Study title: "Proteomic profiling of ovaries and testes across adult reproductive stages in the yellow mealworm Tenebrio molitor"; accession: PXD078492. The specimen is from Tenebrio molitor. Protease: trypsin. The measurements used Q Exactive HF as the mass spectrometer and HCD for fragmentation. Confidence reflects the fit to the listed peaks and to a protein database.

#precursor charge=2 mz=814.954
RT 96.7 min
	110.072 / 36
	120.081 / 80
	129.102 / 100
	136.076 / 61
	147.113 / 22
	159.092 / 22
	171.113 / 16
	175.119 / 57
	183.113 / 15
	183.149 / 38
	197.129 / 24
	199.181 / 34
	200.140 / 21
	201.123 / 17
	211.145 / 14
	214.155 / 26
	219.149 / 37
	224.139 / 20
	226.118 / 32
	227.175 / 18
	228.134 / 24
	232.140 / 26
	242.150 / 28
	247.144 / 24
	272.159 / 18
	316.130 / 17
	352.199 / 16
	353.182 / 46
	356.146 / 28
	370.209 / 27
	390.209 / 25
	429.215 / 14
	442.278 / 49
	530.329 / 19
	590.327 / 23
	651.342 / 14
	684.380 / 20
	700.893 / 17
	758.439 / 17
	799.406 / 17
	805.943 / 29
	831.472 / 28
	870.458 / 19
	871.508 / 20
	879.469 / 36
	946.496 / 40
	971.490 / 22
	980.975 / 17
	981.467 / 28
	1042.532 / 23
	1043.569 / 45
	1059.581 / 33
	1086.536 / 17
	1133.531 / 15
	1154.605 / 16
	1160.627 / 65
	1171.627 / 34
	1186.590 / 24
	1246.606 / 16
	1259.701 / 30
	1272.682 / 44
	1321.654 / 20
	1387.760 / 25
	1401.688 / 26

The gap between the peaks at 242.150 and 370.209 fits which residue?
The gap equals 128.059 and corresponds to glutamine (Q), which has a residue mass of 128.059.

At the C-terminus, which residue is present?
Residue: arginine (R).

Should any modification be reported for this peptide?
Nope.

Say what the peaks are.
175.119: y1
214.155: a2
224.139: b2-H2O
242.150: b2
352.199: b3-H2O
353.182: b3-NH3
370.209: b3
390.209: y3
590.327: y5
805.943: precursor-H2O^2
831.472: y7
946.496: y8
1059.581: y9
1160.627: y10
1259.701: y11
1387.760: y12

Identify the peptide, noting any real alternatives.
QLQVTLDQLSISQR [0.99]
Looks chimeric with: VFFDM[+15.9949]TADNQPLGR (2+), giving y2 232.140, b2 247.144, y4 442.278, y6 684.380, y7 799.406, y9 971.490